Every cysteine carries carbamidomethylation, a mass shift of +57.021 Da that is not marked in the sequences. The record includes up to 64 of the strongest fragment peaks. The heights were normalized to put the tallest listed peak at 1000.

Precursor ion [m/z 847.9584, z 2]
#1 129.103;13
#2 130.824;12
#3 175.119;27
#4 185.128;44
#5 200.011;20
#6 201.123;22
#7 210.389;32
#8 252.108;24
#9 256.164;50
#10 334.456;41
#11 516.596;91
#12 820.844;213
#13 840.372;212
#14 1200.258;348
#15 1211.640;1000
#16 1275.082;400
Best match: ALALDPAQAEAGEALVR [90%]
Modifications: none | Explained intensity: 44% | Cleavages seen: 4 of 16 | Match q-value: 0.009 | From protein: Uncharacterized protein (CHLRE_12g493550v5, A0A2K3D1T8) | Location: 808-824 | Protein's organism: Chlamydomonas reinhardtii | Neutral mass: 1693.902 Da | Order not fixed by the main ion series: A1-L2, L4-D5, P6-V16
Marked peaks:
m/z 175.119: y(1)
m/z 1211.640: y(12)
m/z 185.128: b(2)
m/z 256.164: b(3)

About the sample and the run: organism=Chlamydomonas reinhardtii. The sample: material: cells, membrane-enriched pellet; treatment: control (UV-B blocked); time: 16 h; medium: High Salt Medium. Enzyme: trypsin. Data were collected on Q Exactive HF.